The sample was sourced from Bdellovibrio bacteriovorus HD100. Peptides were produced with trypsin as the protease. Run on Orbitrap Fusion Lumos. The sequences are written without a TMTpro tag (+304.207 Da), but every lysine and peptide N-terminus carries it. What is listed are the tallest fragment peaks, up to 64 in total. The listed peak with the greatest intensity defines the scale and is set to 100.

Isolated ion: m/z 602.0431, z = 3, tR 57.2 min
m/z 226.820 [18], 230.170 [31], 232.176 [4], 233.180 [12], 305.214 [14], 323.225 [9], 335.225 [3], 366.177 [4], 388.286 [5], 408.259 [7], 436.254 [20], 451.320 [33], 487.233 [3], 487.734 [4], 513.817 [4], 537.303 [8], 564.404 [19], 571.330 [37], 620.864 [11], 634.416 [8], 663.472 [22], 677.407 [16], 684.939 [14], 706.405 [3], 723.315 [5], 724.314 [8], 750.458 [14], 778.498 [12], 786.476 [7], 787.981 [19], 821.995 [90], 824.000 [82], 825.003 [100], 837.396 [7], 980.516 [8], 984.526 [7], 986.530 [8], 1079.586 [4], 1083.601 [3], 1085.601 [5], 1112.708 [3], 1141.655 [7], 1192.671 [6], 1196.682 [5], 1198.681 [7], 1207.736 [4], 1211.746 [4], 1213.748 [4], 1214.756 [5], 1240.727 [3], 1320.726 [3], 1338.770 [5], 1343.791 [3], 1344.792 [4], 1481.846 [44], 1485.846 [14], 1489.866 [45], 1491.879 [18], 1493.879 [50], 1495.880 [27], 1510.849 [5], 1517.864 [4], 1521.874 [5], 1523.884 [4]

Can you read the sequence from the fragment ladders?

Precursor m/z 602.0431 at 3+ works out to 1803.107 Da neutral mass.

Reading from the C-terminal end, the y series starts at water plus a proton (19.018):
y1 451.320: +432.302 = K(+304.21)
y2 564.404: +113.084 = L/I
y3 663.472: +99.068 = V
y4 778.498: +115.026 = D
How far from the last y ion to MH+? 1025.62 = an open gap

Beginning at a proton (1.007), read the b ions from the N-terminus:
b1 436.254: +435.247 = M with the terminal +304.21
b2 537.303: +101.049 = T
b ion 1141.655: +604.352 = an open gap
b ion 1240.727: +99.072 = V
Subtracting water and the last b ion from MH+: 545.38 = a gap that may be K(+304.21) + L/I (this step gives no order)

Joining the ladders at b 537.303 and y 778.498: 489.32 = a gap that may be G + K(+304.21) (this step gives no order)

Reading, N- to C-terminus: MT[gap 489.32]DVLK (unresolved stretches are given as masses). L stands for leucine or isoleucine, which have the same mass.

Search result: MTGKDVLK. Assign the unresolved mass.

- GK[+304.2071]: calculated 489.324, observed 489.32
The whole peptide comes to 1803.111 Da, against 1803.107 measured.

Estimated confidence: very high
Assignments:
y1 451.32
y2 564.40
y3 663.47
y4 778.50
y6++ 634.42
y7++ 684.94
b1 436.25
b2 537.30
b4++ 513.82
b5 1141.66
b5++ 571.33
b6 1240.73
b6++ 620.86
b7++ 677.41
a1 408.26
internal-TGKD 706.41
intact tag 305.21